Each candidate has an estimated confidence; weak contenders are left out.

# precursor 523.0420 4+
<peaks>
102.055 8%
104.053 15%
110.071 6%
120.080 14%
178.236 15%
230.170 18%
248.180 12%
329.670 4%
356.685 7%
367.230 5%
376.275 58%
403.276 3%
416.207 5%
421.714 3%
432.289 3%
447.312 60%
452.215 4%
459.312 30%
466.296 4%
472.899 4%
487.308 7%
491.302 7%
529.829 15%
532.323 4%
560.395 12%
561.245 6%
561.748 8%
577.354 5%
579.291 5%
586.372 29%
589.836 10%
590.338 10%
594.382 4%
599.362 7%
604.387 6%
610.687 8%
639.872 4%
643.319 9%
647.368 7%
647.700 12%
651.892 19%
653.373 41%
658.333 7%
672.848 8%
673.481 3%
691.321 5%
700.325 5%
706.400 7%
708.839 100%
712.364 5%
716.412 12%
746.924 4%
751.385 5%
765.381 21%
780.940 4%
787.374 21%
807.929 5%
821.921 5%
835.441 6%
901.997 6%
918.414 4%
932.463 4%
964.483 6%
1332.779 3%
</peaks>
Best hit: MQRLEEMLNRDILAK[TMT6plex] 99%
Mods: a TMT 6/10/11-plex tag on K15 | Formula: C86[13C]4H158N25[15N]O26S2 | Calculated monoisotopic mass: 2088.1387 Da | Intensity explained: 63% | Bonds covered: 12 of 14 | Source protein: Serpin domain-containing protein (SERPINA4, A0ABI7Y024) | Residues: 351-365 | Taxon: Felis catus | Neutral mass: 2088.139 Da | Residues the ladder does not order: N9-D11
Ions assigned:
<peaks>
102.055 8% "immonium E"
104.053 15% "immonium M"
110.071 6% "n/a"
120.080 14% "n/a"
178.236 15% "n/a"
230.170 18% "whole tag"
248.180 12% "n/a"
329.670 4% "b5^2"
356.685 7% "n/a"
367.230 5% "n/a"
376.275 58% "y1"
403.276 3% "n/a"
416.207 5% "b3"
421.714 3% "n/a"
432.289 3% "n/a"
447.312 60% "y2"
452.215 4% "n/a"
459.312 30% "n/a"
466.296 4% "n/a"
472.899 4% "b11^3"
487.308 7% "n/a"
491.302 7% "n/a"
529.829 15% "y7^2"
532.323 4% "n/a"
560.395 12% "y3"
561.245 6% "n/a"
561.748 8% "n/a"
577.354 5% "n/a"
579.291 5% "n/a"
586.372 29% "y8^2"
589.836 10% "n/a"
590.338 10% "n/a"
594.382 4% "n/a"
599.362 7% "n/a"
604.387 6% "n/a"
610.687 8% "y13^3"
639.872 4% "n/a"
643.319 9% "n/a"
647.368 7% "n/a"
647.700 12% "n/a"
651.892 19% "y9^2"
653.373 41% "y14^3"
658.333 7% "b5"
672.848 8% "n/a"
673.481 3% "y4"
691.321 5% "n/a"
700.325 5% "b11-NH3^2"
706.400 7% "n/a"
708.839 100% "b11^2"
712.364 5% "n/a"
716.412 12% "y10^2"
746.924 4% "n/a"
751.385 5% "n/a"
765.381 21% "b12^2"
780.940 4% "y11^2"
787.374 21% "b6"
807.929 5% "n/a"
821.921 5% "b13^2"
835.441 6% "n/a"
901.997 6% "n/a"
918.414 4% "b7"
932.463 4% "n/a"
964.483 6% "n/a"
1332.779 3% "n/a"
</peaks>

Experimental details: The specimen is from Felis catus. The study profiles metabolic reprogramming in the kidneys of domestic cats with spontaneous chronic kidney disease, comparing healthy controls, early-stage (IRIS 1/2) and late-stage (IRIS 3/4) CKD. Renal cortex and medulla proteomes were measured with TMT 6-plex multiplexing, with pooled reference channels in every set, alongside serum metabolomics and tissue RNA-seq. Experimental condition: material: kidney medulla. Proteolysis: trypsin. MS/MS acquired on Orbitrap Fusion Lumos.